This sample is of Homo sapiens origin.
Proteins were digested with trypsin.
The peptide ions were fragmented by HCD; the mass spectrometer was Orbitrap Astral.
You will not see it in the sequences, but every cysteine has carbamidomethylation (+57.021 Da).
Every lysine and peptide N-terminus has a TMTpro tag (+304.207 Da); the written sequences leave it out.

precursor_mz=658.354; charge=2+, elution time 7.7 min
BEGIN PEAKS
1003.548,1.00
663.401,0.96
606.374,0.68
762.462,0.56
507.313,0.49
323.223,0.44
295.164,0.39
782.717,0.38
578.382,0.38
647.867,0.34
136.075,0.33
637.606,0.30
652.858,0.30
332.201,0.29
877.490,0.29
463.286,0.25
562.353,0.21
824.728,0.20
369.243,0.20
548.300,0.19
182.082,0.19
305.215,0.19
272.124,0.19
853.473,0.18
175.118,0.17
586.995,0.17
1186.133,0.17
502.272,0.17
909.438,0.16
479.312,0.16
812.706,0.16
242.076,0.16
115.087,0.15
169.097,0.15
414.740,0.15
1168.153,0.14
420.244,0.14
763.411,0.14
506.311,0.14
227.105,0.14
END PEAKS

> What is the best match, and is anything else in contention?
TTVGVDGSLY
Confidence: 99%

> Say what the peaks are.
1003.548 (b8-H2O), 663.401 (b4), 606.374 (b3), 762.462 (b5), 507.313 (b2), 295.164 (y2), 578.382 (a3), 136.075 (immonium Y), 877.490 (b6), 182.082 (y1), 305.215 (intact tag), 272.124 (int GVD), 479.312 (a2)

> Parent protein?
Hexokinase-1 (HK1, P19367), residues 408 to 417.

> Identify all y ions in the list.
y1 and y2.

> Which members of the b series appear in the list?
b2, b3, b4, b5 and b6.